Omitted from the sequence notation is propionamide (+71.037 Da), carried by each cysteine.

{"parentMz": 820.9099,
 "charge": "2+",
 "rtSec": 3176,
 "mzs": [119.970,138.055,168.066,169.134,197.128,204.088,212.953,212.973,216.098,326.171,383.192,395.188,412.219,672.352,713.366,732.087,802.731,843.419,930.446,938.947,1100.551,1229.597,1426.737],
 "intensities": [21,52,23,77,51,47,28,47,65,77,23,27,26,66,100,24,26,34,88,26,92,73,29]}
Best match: TNPVEGLSGNPADLEK (highly likely)
Modified residues: none
Chemical formula: C69H113N19O27
Theoretical neutral mass: 1639.8053 Da
Error: -0.1 ppm
Intensity explained: 71%
Bonds covered: 6 of 15
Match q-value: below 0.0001
Precursor neutral mass: 1639.805 Da
Annotated peaks: 169.134 [PV-28 internal] | 197.128 [PV internal] | 216.098 [b2] | 326.171 [PVE internal] | 383.192 [PVEG internal] | 395.188 [b4-17] | 412.219 [b4] | 672.352 [y6] | 713.366 [y14^2] | 843.419 [y8] | 930.446 [y9] | 1100.551 [y11] | 1229.597 [y12]

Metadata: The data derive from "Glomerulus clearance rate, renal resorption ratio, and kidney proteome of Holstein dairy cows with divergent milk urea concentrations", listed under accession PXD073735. Sample: Bos taurus. Conditions of this sample: strain: German Holstein; material: kidney cortex and medulla; medium: total mixed ration, 15% crude protein. Digest: trypsin. Spectra were acquired on Q Exactive HF.